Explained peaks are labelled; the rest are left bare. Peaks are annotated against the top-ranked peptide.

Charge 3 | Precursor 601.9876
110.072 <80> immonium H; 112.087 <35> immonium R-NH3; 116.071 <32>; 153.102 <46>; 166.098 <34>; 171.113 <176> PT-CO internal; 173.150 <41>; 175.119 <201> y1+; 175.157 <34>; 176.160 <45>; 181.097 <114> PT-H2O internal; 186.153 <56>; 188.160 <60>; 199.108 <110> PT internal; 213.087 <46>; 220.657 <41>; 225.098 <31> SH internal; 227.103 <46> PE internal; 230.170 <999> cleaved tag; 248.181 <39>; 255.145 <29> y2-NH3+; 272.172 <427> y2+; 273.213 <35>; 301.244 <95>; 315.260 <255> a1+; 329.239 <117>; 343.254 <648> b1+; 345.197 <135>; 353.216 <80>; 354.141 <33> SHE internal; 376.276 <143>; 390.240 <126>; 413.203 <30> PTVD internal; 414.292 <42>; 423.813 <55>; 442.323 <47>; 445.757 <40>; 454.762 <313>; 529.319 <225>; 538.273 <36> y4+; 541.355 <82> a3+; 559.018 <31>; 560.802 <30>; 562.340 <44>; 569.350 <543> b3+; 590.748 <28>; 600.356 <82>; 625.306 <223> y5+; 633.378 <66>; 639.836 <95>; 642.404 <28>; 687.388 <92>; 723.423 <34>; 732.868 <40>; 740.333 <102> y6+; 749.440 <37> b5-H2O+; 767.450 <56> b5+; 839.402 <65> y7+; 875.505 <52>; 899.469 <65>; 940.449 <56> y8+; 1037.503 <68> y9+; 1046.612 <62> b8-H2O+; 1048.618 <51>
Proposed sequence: (+229.16)-IPEPTPTVDSHEPR
Estimated confidence: 99%
Modified residues: a TMT 6/10/11-plex tag on the N-terminus; Monoisotopic mass: 1802.9366 Da; Error: +2.4 ppm; Intensity explained: 63%; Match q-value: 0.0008; From protein: Jupiter microtubule associated homolog 2 (Jpt2, Q6PGH2); Protein's organism: Mus musculus; Neutral mass: 1802.941 Da

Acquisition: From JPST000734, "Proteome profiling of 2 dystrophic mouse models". Species sampled: Mus musculus. Recorded for this sample: strain: C57BL/6 background; material: tibialis anterior muscle; health: mixed: healthy and Duchenne muscular dystrophy models; time: 16 weeks of age; multiplexed genotypes: wild type, mdx, mdx52 (3 mice each); fraction: IEF fraction 56. The proteins underwent trypsin digestion. Peptides were fragmented with HCD and the spectra were recorded on Q Exactive.